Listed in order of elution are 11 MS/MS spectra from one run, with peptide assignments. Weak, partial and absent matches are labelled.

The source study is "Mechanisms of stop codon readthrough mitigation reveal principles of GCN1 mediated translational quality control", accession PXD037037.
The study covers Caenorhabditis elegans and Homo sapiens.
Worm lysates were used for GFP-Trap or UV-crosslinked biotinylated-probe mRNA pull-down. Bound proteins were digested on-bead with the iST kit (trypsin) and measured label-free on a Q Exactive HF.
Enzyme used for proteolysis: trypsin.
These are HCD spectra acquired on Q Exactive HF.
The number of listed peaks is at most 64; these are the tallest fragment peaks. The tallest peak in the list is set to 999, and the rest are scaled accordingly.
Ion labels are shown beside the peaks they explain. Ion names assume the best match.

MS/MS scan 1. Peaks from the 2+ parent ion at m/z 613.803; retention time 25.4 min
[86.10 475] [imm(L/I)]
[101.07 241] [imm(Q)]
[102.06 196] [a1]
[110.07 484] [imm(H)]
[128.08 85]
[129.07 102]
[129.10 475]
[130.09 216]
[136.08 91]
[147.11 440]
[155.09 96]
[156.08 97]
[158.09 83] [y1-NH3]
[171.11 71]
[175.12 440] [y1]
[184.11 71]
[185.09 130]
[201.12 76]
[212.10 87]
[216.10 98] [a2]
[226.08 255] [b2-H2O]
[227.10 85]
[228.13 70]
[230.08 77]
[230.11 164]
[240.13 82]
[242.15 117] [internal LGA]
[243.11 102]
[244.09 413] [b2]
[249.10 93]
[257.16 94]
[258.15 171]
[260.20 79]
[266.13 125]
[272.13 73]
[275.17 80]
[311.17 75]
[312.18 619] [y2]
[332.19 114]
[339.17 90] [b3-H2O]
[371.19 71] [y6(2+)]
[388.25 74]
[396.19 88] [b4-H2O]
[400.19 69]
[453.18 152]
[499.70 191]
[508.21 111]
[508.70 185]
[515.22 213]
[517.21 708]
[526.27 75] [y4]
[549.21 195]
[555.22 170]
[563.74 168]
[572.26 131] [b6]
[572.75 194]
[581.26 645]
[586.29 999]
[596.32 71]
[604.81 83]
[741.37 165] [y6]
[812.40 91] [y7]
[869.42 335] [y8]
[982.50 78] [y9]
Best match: ENLGASQVDHR via the M+1 peak
Probability correct: 0.99
Chemical formula: C49H80N18O19; Observed mass: 1225.591 Da (M+1 peak)

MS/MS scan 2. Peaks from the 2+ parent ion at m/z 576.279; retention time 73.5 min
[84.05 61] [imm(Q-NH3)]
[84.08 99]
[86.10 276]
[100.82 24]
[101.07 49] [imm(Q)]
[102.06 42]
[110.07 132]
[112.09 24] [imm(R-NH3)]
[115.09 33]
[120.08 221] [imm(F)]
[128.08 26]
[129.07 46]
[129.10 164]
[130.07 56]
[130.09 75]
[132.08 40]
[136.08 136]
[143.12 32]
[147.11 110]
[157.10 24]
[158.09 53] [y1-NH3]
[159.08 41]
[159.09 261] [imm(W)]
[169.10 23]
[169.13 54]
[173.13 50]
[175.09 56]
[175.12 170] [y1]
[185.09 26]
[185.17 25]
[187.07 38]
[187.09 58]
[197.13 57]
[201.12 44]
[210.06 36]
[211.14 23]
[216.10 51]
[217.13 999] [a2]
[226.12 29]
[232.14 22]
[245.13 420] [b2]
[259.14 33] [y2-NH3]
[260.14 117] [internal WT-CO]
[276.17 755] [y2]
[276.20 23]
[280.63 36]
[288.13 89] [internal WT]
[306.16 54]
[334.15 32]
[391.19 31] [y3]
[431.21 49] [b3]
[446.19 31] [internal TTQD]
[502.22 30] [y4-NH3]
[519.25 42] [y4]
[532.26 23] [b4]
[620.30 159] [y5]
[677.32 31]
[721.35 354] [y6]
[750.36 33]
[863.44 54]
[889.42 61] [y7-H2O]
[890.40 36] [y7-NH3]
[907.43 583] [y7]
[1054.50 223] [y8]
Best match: PFWTTQDTR
Probability correct: 0.99
Chemical formula: C52H74N14O16; Observed mass: 1150.543 Da

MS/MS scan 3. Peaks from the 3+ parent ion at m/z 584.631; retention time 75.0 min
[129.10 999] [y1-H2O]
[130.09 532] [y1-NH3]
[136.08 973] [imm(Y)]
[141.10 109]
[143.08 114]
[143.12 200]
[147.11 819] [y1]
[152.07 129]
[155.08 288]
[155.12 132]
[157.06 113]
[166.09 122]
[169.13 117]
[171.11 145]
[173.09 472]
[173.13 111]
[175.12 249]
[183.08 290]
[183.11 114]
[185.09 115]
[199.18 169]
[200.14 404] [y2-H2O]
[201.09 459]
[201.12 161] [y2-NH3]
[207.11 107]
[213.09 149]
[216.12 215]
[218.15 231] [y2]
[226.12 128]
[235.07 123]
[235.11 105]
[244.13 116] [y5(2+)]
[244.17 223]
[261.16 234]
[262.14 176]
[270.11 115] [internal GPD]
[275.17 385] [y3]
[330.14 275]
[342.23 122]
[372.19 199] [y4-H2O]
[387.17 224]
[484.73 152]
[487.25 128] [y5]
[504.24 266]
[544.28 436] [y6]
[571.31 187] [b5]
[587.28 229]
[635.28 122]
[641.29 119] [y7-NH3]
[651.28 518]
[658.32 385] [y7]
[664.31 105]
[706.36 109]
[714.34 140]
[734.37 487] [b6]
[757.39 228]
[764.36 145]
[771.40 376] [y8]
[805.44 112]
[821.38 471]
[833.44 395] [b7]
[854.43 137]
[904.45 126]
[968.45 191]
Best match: KIEEAYVM(+15.99)LNGPDGAK via the M+1 peak
Probability correct: 0.99
Chemical formula: C76H123N19O26S; Observed mass: 1750.871 Da (M+1 peak)

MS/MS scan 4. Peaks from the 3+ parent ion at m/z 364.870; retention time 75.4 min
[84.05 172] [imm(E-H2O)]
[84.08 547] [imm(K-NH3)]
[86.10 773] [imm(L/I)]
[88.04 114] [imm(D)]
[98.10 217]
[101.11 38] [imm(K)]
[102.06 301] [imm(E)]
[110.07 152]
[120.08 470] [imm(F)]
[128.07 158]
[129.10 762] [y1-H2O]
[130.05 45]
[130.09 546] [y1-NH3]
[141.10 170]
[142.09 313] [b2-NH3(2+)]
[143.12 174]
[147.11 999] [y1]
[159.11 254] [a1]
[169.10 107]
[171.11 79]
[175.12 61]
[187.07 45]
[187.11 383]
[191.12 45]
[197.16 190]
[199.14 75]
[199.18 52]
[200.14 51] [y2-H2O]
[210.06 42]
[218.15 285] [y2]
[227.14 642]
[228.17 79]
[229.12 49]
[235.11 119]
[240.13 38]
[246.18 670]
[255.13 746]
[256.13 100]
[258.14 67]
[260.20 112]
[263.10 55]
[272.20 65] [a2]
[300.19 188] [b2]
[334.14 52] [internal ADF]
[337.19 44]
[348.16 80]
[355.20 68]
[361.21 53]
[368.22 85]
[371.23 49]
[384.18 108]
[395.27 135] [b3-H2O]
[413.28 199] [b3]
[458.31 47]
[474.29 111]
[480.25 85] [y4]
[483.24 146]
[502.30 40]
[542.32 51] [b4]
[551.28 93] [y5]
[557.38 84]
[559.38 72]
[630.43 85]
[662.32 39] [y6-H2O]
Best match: K(+58.01)LIEADFAK
Probability correct: 0.75
Observed mass: 1091.588 Da

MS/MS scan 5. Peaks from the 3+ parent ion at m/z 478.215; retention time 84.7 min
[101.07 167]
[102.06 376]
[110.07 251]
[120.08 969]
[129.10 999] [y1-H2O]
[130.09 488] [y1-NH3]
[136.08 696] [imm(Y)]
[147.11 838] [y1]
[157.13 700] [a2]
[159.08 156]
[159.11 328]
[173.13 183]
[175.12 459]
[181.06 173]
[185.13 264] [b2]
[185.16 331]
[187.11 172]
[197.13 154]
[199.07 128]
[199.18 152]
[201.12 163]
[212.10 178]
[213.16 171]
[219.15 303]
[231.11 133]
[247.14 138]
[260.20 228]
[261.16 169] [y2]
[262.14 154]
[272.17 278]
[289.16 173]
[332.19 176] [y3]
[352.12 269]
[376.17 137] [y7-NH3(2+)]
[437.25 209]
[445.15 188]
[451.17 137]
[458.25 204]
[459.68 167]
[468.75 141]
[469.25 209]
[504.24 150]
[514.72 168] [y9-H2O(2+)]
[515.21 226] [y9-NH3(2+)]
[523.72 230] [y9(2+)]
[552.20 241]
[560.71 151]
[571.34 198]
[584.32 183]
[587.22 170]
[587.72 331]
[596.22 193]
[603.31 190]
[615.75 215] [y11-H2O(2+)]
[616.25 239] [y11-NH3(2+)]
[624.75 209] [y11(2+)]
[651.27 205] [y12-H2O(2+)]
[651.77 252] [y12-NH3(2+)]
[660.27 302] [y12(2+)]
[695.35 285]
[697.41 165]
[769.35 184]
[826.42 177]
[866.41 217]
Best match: LASDYDALDVANK plus a calcium ion in place of two protons (+37.947 Da), site not determined
Probability correct: 0.90
Observed mass: 1431.623 Da

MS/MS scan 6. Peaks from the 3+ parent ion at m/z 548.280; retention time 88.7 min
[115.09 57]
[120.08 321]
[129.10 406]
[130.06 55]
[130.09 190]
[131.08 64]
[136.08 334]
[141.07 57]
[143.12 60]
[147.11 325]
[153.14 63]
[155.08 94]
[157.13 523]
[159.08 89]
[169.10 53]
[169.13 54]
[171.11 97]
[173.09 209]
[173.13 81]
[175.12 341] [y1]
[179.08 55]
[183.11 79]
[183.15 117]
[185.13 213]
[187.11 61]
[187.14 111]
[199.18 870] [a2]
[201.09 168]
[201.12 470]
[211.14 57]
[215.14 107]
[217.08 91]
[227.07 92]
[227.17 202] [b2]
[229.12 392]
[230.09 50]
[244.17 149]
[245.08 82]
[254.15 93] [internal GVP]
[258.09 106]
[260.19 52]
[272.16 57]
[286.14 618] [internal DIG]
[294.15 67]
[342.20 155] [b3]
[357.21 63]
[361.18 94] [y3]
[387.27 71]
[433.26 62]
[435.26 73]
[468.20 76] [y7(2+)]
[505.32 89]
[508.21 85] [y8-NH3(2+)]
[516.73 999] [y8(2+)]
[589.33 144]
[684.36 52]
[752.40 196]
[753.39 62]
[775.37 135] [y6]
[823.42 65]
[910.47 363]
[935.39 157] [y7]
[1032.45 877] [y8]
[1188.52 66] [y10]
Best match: LIDIGVPC(+57.02)NNK(+58.01)GER
Probability correct: 0.70
Observed mass: 1641.818 Da

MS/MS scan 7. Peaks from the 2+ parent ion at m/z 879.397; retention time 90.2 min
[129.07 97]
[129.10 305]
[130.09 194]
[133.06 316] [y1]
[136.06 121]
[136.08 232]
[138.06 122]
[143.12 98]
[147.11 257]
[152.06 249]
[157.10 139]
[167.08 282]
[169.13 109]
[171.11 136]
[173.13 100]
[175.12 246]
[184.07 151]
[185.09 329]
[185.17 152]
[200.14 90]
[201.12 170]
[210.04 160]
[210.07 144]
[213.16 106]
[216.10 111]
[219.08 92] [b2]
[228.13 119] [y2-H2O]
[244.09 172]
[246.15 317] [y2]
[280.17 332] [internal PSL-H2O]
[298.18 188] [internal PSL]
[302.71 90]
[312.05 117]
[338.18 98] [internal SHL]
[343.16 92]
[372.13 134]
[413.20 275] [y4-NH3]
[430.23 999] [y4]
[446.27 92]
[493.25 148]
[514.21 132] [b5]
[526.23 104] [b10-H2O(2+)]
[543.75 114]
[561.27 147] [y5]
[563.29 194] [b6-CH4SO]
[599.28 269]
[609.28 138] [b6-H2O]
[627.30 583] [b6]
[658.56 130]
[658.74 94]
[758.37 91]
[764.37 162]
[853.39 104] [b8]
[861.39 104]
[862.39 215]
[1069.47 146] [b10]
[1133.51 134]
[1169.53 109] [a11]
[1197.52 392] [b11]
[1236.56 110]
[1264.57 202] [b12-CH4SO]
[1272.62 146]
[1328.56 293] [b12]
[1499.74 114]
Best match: M(+15.99)AASHLPESEQMPSLN
Probability correct: 0.99
Chemical formula: C72H116N20O27S2; Observed mass: 1756.779 Da

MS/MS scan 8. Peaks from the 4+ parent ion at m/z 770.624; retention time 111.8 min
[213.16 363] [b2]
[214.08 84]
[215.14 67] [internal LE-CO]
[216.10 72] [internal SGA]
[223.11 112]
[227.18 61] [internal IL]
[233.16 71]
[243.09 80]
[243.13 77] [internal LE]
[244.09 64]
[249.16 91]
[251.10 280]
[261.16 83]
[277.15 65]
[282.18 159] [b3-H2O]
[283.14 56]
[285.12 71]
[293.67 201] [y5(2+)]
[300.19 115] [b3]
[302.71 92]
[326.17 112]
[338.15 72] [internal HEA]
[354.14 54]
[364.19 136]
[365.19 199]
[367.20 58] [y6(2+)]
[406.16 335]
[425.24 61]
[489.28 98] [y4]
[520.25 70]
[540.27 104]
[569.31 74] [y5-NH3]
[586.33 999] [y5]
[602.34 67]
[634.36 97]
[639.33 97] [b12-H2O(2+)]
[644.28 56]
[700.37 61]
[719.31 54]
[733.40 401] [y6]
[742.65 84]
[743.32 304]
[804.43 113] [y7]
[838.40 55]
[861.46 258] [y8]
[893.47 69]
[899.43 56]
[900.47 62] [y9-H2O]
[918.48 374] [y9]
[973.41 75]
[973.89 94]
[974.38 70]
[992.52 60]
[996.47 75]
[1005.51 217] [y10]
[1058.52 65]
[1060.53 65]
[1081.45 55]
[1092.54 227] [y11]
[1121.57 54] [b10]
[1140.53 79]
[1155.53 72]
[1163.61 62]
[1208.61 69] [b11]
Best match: LVSILEEHEASSGSSSASSGASSGGAFPSNIR via the M+1 peak
Probability correct: 0.90
Chemical formula: C127H204N38O51; Observed mass: 3078.467 Da (M+1 peak)

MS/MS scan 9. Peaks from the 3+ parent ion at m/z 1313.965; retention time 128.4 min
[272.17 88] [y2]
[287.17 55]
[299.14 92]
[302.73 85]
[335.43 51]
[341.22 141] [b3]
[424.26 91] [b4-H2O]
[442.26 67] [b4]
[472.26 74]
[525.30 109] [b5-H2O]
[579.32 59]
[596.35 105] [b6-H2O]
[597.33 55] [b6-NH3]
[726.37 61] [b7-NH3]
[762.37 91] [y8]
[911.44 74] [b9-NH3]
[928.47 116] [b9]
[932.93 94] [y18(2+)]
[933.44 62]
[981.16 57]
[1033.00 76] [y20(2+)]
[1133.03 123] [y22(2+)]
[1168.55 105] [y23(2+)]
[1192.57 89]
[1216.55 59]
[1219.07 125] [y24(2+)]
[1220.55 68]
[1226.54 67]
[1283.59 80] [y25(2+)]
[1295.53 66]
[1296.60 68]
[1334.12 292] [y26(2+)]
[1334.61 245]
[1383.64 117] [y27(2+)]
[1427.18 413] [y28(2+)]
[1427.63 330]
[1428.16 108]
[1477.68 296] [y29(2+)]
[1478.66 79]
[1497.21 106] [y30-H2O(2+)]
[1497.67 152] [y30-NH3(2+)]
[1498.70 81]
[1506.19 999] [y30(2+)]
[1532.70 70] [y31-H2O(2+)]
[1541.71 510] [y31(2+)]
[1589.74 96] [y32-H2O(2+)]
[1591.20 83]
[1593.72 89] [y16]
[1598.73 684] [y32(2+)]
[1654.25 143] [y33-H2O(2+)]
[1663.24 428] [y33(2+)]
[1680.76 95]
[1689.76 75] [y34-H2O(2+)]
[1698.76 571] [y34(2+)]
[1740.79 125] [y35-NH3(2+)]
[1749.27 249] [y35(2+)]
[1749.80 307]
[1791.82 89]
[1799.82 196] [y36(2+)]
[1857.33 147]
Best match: LLNTTAENAGTSVTETAAETVRDTETASNVESGSSTAPR via the M+1 peak
Probability correct: 0.99
Chemical formula: C158H264N48O69; Observed mass: 3938.873 Da (M+1 peak)

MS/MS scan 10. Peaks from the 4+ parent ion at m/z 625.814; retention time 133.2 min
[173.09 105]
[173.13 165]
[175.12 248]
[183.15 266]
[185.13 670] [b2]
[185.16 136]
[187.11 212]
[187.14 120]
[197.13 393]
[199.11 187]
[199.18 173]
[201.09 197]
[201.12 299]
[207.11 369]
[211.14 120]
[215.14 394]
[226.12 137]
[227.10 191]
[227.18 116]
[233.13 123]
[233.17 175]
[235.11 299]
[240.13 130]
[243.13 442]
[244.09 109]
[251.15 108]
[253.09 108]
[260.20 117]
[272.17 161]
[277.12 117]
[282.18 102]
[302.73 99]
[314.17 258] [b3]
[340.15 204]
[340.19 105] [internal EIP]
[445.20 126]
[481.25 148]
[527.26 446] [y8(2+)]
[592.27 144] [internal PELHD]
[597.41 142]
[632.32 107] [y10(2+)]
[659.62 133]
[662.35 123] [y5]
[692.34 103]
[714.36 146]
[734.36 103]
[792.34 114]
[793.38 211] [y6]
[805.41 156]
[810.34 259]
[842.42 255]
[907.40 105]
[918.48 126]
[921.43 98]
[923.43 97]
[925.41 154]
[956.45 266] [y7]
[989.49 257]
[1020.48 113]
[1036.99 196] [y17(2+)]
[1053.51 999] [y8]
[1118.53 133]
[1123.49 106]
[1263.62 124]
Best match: LAEIPELHDSMPLPYMTREEK via the M+1 peak
Probability correct: 0.90
Chemical formula: C110H175N27O35S2; Observed mass: 2499.227 Da (M+1 peak)

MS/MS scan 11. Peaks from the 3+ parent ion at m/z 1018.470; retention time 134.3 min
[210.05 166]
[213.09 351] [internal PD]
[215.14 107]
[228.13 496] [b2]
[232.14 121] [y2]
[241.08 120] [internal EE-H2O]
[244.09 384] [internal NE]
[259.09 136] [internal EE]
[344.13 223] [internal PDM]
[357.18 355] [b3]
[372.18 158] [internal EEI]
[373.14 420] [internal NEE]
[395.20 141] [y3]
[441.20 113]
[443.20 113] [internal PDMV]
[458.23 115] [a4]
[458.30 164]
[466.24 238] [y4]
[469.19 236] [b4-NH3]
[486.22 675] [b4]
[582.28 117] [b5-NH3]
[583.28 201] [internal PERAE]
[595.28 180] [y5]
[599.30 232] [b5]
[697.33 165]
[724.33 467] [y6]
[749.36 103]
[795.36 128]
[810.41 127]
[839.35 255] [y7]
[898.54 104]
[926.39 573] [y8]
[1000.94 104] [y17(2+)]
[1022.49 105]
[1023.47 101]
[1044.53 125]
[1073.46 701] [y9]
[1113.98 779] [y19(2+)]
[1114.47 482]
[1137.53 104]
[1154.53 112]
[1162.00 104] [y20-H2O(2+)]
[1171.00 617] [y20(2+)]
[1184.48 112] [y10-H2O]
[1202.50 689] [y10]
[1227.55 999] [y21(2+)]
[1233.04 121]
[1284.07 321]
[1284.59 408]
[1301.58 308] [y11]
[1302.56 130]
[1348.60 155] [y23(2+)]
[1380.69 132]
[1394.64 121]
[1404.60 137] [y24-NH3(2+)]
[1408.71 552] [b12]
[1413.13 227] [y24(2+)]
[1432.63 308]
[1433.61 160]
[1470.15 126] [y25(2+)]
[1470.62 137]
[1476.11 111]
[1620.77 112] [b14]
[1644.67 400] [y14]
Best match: INEEIINPERAEPDMVEFSDEEAYGR via the M+1 peak
Probability correct: 0.99
Chemical formula: C130H198N34O49S; Observed mass: 3052.388 Da (M+1 peak)